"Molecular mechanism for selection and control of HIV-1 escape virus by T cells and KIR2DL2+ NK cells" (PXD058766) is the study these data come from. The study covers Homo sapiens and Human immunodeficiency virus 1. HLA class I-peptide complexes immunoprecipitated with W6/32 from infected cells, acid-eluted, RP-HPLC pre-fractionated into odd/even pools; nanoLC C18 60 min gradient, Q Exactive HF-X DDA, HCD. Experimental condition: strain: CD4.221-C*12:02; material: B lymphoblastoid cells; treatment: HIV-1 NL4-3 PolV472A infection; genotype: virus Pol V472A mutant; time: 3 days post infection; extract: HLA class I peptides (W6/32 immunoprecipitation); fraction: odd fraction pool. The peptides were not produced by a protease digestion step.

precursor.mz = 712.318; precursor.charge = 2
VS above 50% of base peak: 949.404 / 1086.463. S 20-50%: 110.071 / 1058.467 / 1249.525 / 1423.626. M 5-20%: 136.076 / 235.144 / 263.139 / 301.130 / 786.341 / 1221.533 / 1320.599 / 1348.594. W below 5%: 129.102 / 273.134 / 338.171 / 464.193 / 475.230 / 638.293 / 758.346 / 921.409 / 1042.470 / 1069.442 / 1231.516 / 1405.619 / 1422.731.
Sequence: RYYSSEYHYVG - near certain
Modified residues: none; Chemical formula: C66H86N16O20; Theoretical neutral mass: 1422.6204 Da; Intensity explained: 98%; Backbone bonds with an ion: 5 of 10; Species: Homo sapiens; Neutral mass: 1422.621 Da; Residues whose order the peaks leave open: R1-E6
Marked peaks: [(1086.463, "b8"), (949.404, "b7"), (1249.525, "b9"), (110.071, "imm. H"), (1423.626, "precursor"), (1058.467, "a8"), (786.341, "b6"), (1348.594, "b10"), (1221.533, "a9"), (136.076, "imm. Y"), (263.139, "internal-YV"), (1320.599, "a10"), (301.130, "internal-YH"), (235.144, "internal-YV-CO"), (921.409, "a7"), (475.230, "y4"), (273.134, "internal-YH-CO"), (464.193, "internal-YHY"), (338.171, "y3"), (1069.442, "b8-NH3"), (1231.516, "b9-H2O"), (758.346, "a6"), (638.293, "y5")]